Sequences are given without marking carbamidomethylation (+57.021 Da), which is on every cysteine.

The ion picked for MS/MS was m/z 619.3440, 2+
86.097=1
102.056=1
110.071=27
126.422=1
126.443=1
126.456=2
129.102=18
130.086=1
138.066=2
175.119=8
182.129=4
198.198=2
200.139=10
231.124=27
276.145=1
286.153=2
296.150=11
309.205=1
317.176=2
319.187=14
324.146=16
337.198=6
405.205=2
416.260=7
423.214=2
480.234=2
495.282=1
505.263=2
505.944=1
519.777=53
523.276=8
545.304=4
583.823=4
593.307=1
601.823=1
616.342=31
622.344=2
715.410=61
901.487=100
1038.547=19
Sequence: AKHWVAELQR (firm)
Calculated mass: 1236.6727 Da | Mass error: +0.6 ppm | Matched intensity: 86% | Cleavages seen: 8 of 9 | Precursor neutral mass: 1236.673 Da | Order taken from the database: L8-Q9
Fragment assignments: imm L/I = 86.097, imm E = 102.056, imm H = 110.071, y1 = 175.119, b2-H2O = 182.129, b2 = 200.139, y2-NH3 = 286.153, internal-HW-CO = 296.150, a3 = 309.205, b3-H2O = 319.187, internal-HW = 324.146, b3 = 337.198, y3 = 416.260, internal-HWV = 423.214, a4 = 495.282, b4-H2O = 505.263, y8^2 = 519.777, b4 = 523.276, y4 = 545.304, y9^2 = 583.823, y5 = 616.342, b5 = 622.344, y6 = 715.410, y7 = 901.487, y8 = 1038.547

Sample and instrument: Sample origin: Sordaria macrospora. Experimental condition: strain: R19027 (wild type); genotype: wild type; genome: PRJNA391581; material: mycelium; time: 7 days; medium: BMM liquid medium; method: trypsin digestion, pH 8. Digestion: trypsin.